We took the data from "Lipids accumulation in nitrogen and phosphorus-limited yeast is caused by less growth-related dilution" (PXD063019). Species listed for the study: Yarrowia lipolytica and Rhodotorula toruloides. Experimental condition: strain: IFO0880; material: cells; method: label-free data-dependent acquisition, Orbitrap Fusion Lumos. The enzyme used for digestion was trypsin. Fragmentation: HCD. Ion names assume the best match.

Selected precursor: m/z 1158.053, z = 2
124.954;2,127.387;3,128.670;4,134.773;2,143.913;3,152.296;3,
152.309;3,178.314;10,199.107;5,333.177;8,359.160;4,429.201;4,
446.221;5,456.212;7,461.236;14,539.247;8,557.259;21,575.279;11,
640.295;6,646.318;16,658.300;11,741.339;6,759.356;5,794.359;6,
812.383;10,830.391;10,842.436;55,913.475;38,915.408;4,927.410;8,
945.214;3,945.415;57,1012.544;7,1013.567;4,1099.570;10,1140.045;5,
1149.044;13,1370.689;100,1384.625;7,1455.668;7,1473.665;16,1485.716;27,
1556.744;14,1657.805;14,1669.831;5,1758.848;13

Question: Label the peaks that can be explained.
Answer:
y15: 1370.689
b9: 945.415
y9: 842.436
y10: 913.475
y16: 1485.716
b5: 557.259
b15: 1473.665
y7: 646.318
y18: 1657.805
y17: 1556.744
y5: 461.236
prec-H2O²⁺: 1149.044
y19: 1758.848
b6: 658.300
y6: 575.279
b8: 830.391
b8-H2O: 812.383
y12: 1099.570
b9-H2O: 927.410
y3: 333.177
b5-H2O: 539.247
y11: 1012.544
internal PTEQ: 456.212
b14-H2O: 1384.625
b15-H2O: 1455.668
b6-H2O: 640.295
b7-H2O: 741.339
b2: 199.107
b7: 759.356
b4: 429.201

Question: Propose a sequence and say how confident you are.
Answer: TPTEQTTADPSSSVAPVANGAGEK
Match probability: 99%

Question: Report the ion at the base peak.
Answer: m/z 1370.689 is y15: the last 15 residues (PSSSVAPVANGAGEK), charge 1+.

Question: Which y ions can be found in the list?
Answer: y3, y5, y6, y7, y9, y10, y11, y12, y15, y16, y17, y18 and y19.

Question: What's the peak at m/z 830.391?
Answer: Assignment for m/z 830.391: b8, i.e. the first 8 residues (TPTEQTTA), charge 1+.